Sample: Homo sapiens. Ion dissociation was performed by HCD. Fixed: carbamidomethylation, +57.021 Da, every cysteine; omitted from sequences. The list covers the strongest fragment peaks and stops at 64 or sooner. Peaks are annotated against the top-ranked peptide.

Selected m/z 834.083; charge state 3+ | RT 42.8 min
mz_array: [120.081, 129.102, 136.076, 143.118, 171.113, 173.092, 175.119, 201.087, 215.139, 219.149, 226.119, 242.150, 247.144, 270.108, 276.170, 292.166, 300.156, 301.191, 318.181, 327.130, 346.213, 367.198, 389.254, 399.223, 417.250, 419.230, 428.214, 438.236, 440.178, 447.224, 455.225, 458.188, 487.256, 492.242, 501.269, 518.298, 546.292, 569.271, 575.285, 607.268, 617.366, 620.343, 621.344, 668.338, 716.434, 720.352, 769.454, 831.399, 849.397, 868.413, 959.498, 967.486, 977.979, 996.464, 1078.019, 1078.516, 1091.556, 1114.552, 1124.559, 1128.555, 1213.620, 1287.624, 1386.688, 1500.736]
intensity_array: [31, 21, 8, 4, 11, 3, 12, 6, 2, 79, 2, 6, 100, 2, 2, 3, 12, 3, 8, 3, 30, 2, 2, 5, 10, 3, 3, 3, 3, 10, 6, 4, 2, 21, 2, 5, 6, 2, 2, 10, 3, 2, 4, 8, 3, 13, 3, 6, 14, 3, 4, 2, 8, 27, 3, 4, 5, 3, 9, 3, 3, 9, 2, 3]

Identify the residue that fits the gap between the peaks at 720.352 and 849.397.
Gap of 129.045 observed, consistent with residue mass 129.043 for glutamate (E).

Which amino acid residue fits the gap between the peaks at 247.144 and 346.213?
Gap of 99.069 observed, consistent with residue mass 99.068 for valine (V).

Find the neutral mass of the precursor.
With 1.00728 as the proton mass, (m/z − 1.00728) × 3 = 2499.227 Da.

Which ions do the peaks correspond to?
imm F 120.081
imm Y 136.076
int VA-CO 143.118
int VA 171.113
int AE-CO 173.092
y1 175.119
int AE 201.087
a2 219.149
b2 247.144
int KF 276.170
int YK 292.166
int VAE 300.156
int FVA 318.181
int PDN 327.130
b3 346.213
a4 389.254
b4 417.250
int FVAE 447.224
int PDNK 455.225
y4 492.242
a5 518.298
b5 546.292
int PDNKN 569.271
y5 607.268
int PDNKNV 668.338
y6 720.352
y7 849.397
y16^2+ 977.979
y8 996.464
y18^2+ 1078.019
y18^2+ isotope 1078.516
b10 1114.552
y9 1124.559
b11 1213.620
y10 1287.624
y11 1386.688
y12 1500.736

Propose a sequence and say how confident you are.
VFVAEPDNKNVYKFELDTSER - near certain

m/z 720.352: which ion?
What appears at m/z 720.352 is y6, namely the last 6 residues (LDTSER), charge 1+.